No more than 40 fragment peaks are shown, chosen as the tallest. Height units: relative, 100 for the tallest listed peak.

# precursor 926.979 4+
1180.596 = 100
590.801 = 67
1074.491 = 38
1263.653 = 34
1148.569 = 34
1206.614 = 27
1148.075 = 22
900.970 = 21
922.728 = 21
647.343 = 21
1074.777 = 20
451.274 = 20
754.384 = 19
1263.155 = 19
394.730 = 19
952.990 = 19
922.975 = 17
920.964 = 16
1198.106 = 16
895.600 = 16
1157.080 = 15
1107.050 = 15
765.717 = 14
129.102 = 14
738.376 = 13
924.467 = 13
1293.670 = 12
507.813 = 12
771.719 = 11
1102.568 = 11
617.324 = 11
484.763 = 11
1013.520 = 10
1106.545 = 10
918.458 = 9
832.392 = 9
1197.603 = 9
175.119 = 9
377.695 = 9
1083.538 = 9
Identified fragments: 175.119 [y1] | 377.695 [y6++] | 394.730 [b7++] | 451.274 [b8++] | 484.763 [y8++] | 507.813 [b9++] | 590.801 [y10++] | 617.324 [y5] | 647.343 [y11++] | 754.384 [y6] | 771.719 [b21+++] | 900.970 [b16++] | 922.728 [precursor-NH3++++] | 922.975 [precursor-NH3++++ isotope] | 952.990 [y17++] | 1013.520 [b18++] | 1083.538 [y9] | 1106.545 [b20++] | 1107.050 [y20-NH3++] | 1148.075 [b21-H2O++] | 1148.569 [b21-NH3++] | 1157.080 [b21++] | 1180.596 [y10] | 1197.603 [b22-H2O++] | 1198.106 [b22-NH3++] | 1206.614 [b22++] | 1263.155 [b23++] | 1263.653 [b23++ isotope] | 1293.670 [y11]
Candidate: RPAHLNVLISQMDTHSPQGETVLPDTLHELAER - 0.90
Mods: none
Intensity explained: 78%
Bonds covered: 14 of 32
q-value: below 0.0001

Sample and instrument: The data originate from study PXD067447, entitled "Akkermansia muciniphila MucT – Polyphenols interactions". Sample: Akkermansia muciniphila ATCC BAA-835. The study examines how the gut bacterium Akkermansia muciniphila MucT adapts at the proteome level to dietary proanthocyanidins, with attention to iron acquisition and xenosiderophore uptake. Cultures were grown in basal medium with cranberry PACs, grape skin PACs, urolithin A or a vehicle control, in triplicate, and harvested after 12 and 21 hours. Proteolytic enzyme: trypsin. The peptide ions were fragmented by HCD; the mass spectrometer was Orbitrap Exploris 480.